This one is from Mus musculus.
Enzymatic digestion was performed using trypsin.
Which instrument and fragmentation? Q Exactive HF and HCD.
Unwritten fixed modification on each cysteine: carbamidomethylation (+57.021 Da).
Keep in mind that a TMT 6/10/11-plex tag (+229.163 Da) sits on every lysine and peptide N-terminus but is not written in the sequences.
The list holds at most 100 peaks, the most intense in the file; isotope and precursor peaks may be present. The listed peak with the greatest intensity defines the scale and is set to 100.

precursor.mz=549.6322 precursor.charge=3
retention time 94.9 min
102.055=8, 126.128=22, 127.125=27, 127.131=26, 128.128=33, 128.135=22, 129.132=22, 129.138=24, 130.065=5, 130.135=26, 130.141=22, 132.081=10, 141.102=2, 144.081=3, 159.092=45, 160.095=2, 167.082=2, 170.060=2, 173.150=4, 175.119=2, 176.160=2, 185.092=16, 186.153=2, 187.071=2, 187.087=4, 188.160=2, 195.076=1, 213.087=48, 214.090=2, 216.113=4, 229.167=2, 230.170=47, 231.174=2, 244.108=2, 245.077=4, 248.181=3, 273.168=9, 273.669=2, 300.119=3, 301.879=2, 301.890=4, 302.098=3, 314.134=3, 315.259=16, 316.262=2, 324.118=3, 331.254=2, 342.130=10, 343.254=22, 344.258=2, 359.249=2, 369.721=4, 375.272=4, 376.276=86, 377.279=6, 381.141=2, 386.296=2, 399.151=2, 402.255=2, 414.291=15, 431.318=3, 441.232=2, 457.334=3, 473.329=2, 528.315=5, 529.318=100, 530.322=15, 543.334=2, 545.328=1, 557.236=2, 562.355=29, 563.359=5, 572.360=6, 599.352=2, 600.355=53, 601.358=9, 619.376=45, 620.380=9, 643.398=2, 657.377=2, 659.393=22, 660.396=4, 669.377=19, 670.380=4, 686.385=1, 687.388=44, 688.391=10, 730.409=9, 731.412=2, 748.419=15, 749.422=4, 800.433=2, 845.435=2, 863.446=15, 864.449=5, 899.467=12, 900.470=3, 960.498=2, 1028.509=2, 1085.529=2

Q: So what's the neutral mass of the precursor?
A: The expression (m/z − 1.00728) × 3 evaluates to 1645.875 Da.

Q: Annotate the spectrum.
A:
- 376.28: y1
- 562.36: y2
- 619.38: y3
- 748.42: y4
- 863.45: y5
- 960.50: y6
- 343.25: b1
- 414.29: b2
- 529.32: b3
- 600.36: b4
- 687.39: b5
- 899.47: b7
- 1028.51: b8
- 1085.53: b9
- 359.25: y1-NH3
- 545.33: y2-NH3
- 273.17: y2-NH3²⁺
- 730.41: y4-H2O
- 845.44: y5-H2O
- 669.38: b5-H2O
- 315.26: a1
- 386.30: a2
- 572.36: a4
- 659.39: a5
- 167.08: internal SP-H2O
- 185.09: internal SP
- 187.07: internal AD
- 213.09: internal PD
- 216.11: internal GW-CO
- 244.11: internal GW
- 245.08: internal DE
- 300.12: internal SPD
- 302.10: internal DEG
- 324.12: internal PDE-H2O
- 342.13: internal PDE
- 399.15: internal PDEG
- 102.06: imm E
- 159.09: imm W
- 230.17: whole tag
- 126.13: reporter
- 127.13: reporter
- 127.13: reporter
- 128.13: reporter
- 128.14: reporter
- 129.13: reporter
- 129.14: reporter
- 130.14: reporter
- 130.14: reporter
- 160.10: imm W isotope
- 214.09: internal PD isotope
- 231.17: whole tag isotope
- 273.67: y2-NH3²⁺ isotope
- 316.26: a1 isotope
- 344.26: b1 isotope
- 377.28: y1 isotope
- 530.32: b3 isotope
- 563.36: y2 isotope
- 601.36: b4 isotope
- 620.38: y3 isotope
- 660.40: a5 isotope
- 670.38: b5-H2O isotope
- 688.39: b5 isotope
- 731.41: y4-H2O isotope
- 749.42: y4 isotope
- 864.45: y5 isotope
- 900.47: b7 isotope

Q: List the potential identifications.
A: IADASPDEGWK 99%

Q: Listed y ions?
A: y1, y2, y3, y4, y5 and y6.

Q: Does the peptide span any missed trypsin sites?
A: No missed sites.

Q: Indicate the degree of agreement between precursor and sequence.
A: The calculated value is m/z 549.6312, and the resulting error is +1.8 ppm.